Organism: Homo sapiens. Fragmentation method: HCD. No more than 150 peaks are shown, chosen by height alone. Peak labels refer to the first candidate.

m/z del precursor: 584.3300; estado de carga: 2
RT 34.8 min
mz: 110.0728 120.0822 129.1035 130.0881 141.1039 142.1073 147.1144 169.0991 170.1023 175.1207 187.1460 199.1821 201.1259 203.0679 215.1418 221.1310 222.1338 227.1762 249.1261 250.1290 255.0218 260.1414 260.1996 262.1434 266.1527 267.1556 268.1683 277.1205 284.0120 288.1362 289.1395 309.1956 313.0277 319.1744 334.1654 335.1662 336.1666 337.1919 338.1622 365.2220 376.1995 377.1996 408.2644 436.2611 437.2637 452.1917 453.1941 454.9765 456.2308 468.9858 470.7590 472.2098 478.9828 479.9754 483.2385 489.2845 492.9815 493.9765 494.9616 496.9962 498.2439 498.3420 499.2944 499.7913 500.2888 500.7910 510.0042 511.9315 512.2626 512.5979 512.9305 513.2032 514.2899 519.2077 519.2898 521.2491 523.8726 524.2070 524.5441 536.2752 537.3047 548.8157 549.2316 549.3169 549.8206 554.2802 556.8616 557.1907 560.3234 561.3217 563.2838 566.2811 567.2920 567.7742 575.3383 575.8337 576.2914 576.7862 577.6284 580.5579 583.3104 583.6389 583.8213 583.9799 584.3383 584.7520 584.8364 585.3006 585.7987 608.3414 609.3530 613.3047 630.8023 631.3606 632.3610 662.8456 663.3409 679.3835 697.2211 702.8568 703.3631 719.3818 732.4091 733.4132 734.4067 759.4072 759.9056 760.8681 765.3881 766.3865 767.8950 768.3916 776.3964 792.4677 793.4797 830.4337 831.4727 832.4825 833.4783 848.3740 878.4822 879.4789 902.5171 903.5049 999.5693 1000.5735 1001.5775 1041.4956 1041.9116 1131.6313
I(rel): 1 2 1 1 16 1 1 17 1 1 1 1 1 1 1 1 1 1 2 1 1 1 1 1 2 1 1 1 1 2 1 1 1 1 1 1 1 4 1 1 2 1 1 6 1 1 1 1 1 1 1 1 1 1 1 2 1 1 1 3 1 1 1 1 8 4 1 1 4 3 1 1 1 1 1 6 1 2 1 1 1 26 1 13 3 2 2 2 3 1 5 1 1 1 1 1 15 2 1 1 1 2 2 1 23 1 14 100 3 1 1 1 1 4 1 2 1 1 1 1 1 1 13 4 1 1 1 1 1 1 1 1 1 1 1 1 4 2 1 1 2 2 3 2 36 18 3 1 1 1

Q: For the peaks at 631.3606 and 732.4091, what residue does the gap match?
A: Here the gap is 101.0485, a match for threonine (T) with its residue mass of 101.0477.

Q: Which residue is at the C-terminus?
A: Arginine, written R.

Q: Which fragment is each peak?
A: y1 +R 175.1207, y3 +GS 319.1744, y4 +G 376.1995, y5 +L 489.2845, y6 +A 560.3234, y7 +A 631.3606, y8 +T 732.4091, y9 +V 831.4727, y10 +A 902.5171, y11 +P 999.5693, y11++ 500.2888, y12++ +P 548.8157, b2 +AP 169.0991, b3 +P 266.1527, b4 +A 337.1919, b5 +V 436.2611, b6 +T 537.3047, b7 +A 608.3414, b8 +A 679.3835, b9 +L 792.4677, a2 141.1039, a4 309.1956, a5 408.2644, precursor++ 584.3383, int VT 201.1259, int PAV 268.1683, int PPAV 365.2220, a2 iso1 142.1073, b2 iso1 170.1023, b3 iso1 267.1556, y4 iso1 377.1996, b5 iso1 437.2637, y11++ iso1 500.7910, y12++ iso1 549.3169, y12++ iso2 549.8206, y6 iso1 561.3217, precursor++ iso1 584.8364, y7 iso1 632.3610, y8 iso1 733.4132, y9 iso1 832.4825, y9 iso2 833.4783, y11 iso1 1000.5735, y11 iso2 1001.5775

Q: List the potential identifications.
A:
- APPAVTAALGGSR, probability 0.99

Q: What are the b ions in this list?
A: b2, b3, b4, b5, b6, b7, b8 and b9.

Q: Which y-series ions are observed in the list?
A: y1, y3, y4, y5, y6, y7, y8, y9, y10, y11 and y12.

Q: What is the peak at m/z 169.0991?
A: It is b2 at m/z 169.0991: the first 2 residues (AP), charge 1+.